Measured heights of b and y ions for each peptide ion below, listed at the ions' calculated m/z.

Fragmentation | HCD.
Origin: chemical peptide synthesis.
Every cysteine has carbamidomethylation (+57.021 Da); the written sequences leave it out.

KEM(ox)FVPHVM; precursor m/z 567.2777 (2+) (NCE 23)
150.058 4 "y1"
249.127 17 "y2"
258.145 1 "b2"
386.186 3 "y3"
443.218 100 "b7²⁺"
483.238 34 "y4"
492.752 99 "b8²⁺"
503.230 2 "y8²⁺"
552.249 2 "b4"
582.307 2 "y5"
651.317 27 "b5"
729.375 2 "y6"
748.370 6 "b6"
876.411 5 "y7"
885.429 22 "b7"
1005.453 12 "y8"

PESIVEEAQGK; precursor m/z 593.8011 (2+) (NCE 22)
147.113 9 "y1"
204.134 17 "y2"
227.103 100 "b2"
314.135 33 "b3"
332.193 9 "y3"
403.230 16 "y4"
427.219 35 "b4"
526.287 30 "b5"
532.273 24 "y5"
655.330 11 "b6"
661.315 46 "y6"
760.384 66 "y7"
784.372 8 "b7"
855.409 6 "b8"
873.468 20 "y8"
960.500 86 "y9"
1089.542 16 "y10"

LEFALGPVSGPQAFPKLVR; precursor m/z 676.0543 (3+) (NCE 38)
175.119 17 "y1"
243.134 100 "b2"
274.187 7 "y2"
306.713 3 "y5²⁺"
380.247 1 "y6²⁺"
387.271 7 "y3"
390.202 36 "b3"
415.766 1 "y7²⁺"
461.239 12 "b4"
479.795 2 "y8²⁺"
515.366 4 "y4"
528.322 29 "y9²⁺"
556.832 24 "y10²⁺"
600.348 43 "y11²⁺"
612.419 75 "y5"
631.345 1 "b6"
649.883 7 "y12²⁺"
698.409 20 "y13²⁺"
726.920 24 "y14²⁺"
759.488 42 "y6"
783.462 4 "y15²⁺"
818.980 1 "y16²⁺"
830.525 39 "y7"
926.522 1 "b18²⁺"
958.583 11 "y8"
1055.636 50 "y9"
1112.657 54 "y10"
1199.690 70 "y11"
1298.758 12 "y12"
1395.811 4 "y13"
1452.832 4 "y14"

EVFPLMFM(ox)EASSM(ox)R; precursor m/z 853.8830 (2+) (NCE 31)
175.119 12 "y1"
229.118 58 "b2"
376.187 15 "b3"
409.186 8 "y3"
473.239 3 "b4"
496.218 16 "y4"
567.255 16 "y5"
617.767 4 "y10²⁺"
666.293 100 "y11²⁺"
696.298 12 "y6"
739.827 46 "y12²⁺"
843.333 22 "y7"
990.402 48 "y8"
1121.442 40 "y9"
1234.526 16 "y10"
1331.579 39 "y11"
1478.648 3 "y12"